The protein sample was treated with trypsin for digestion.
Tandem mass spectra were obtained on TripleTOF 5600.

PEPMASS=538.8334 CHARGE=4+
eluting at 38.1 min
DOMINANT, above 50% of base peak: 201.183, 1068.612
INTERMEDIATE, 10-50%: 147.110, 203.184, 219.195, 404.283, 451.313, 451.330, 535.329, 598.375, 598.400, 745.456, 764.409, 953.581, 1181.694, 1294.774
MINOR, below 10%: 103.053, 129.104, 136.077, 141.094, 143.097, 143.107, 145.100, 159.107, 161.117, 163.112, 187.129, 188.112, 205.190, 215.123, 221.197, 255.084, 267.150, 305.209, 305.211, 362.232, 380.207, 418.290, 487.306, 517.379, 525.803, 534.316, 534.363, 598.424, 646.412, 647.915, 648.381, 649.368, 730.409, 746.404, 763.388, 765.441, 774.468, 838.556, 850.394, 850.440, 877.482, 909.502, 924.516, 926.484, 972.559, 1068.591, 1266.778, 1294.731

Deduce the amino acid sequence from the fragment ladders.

The precursor appears at m/z 538.8334 with charge 4+; its neutral mass is 2151.304 Da.

y series from the C-terminal end, starting value H2O + H+ (19.018):
y1 451.313: +432.295 = K(+304.21)
y2 598.375: +147.062 = F
y3 745.456: +147.081 = F
Gap from the last y ion to MH+: 1406.86 = a gap, left open

In the b series, reading runs from the N-terminus and begins at a proton (1.007):
b2 838.556: +837.549 = perhaps K(+304.21) + T, after taking off the terminal +304.21 (order unknown)
b3 953.581: +115.025 = D
b4 1068.612: +115.031 = D
b5 1181.694: +113.082 = L/I
b6 1294.774: +113.080 = L/I

From b 1294.774, y 745.456 and the neutral mass: 113.09 = L/I

Combined: [837.549 Da]DDLLLFFK(itraq8). These steps give only the mass of each gap. I and L are not distinguished.

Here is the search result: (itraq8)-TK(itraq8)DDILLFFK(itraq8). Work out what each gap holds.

(itraq8)-TK(itraq8) accounts for the 837.549 gap (calc. 837.553).
Whole peptide: calculated 2151.307 Da, measured 2151.304.

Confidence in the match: 99%
Matched peaks: 1068.612 b4 | 451.313 y1 | 1181.694 b5 | 598.375 y2 | 1294.774 b6 | 745.456 y3 | 953.581 b3 | 305.211 cleaved tag | 1266.778 a6 | 838.556 b2 | 525.803 b4-H2O++ | 649.368 y8-NH3++